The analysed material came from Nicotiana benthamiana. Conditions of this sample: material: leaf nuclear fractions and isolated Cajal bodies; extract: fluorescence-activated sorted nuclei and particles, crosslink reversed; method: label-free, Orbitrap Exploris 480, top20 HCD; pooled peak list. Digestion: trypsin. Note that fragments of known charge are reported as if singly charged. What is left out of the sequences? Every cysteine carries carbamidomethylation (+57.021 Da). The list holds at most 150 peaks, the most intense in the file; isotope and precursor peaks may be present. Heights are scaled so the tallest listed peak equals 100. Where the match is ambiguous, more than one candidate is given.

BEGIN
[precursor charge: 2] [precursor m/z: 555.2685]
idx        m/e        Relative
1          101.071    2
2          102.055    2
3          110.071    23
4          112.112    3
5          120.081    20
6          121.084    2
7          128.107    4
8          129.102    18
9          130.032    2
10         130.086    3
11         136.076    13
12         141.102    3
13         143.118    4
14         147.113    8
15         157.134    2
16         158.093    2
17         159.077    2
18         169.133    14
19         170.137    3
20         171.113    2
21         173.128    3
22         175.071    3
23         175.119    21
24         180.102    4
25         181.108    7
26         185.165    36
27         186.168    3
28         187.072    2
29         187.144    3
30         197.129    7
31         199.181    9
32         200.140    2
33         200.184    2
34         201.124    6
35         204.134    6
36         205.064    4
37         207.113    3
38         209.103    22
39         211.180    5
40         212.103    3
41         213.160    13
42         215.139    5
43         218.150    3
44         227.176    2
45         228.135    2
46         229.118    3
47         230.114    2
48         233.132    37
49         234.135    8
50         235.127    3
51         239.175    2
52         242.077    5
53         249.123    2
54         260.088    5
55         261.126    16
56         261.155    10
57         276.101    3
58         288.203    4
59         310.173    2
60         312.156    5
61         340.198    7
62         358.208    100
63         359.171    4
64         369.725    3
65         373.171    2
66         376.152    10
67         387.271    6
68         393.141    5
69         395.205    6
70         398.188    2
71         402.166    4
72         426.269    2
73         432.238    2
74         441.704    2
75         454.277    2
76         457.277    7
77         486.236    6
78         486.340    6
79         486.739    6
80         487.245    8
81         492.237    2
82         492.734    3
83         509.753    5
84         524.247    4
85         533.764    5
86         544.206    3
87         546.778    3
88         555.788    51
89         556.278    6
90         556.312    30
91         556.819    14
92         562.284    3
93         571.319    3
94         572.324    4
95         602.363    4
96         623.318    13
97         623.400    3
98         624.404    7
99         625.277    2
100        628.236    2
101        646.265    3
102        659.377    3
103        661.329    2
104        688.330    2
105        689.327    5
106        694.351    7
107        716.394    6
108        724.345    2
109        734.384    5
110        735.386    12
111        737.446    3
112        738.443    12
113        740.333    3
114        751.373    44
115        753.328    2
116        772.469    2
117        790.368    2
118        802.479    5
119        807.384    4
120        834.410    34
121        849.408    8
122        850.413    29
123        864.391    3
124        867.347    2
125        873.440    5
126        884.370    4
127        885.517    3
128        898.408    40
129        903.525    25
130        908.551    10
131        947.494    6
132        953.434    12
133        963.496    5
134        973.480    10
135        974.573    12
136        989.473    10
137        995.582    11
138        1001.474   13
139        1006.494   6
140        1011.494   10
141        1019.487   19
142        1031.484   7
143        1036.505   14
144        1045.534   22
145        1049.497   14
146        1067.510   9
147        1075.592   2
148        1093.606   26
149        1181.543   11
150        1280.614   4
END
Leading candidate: M[Oxidation]LDYNVPGGK
Estimated probability: 0.99
PTMs: oxidation on M1; Formula: C48H76N12O16S; Explained intensity: 22%; Bonds covered: 8 of 9; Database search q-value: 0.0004
Fragment ions:
y4	358.21
a2	233.13
y1-H2O	129.10
b2	261.13
imm(Y)	136.08
y3	261.16
b3	376.15
y1	147.11
a2 iso1	234.14
y8	849.41
b2-CH4SO	197.13
y5	457.28
y4-H2O	340.20
y2	204.13
b3-CH4SO	312.16
internal DYN	393.14
y7	734.38
internal PGG	212.10
y6	571.32
y1-NH3	130.09
b6-CH4SO	688.33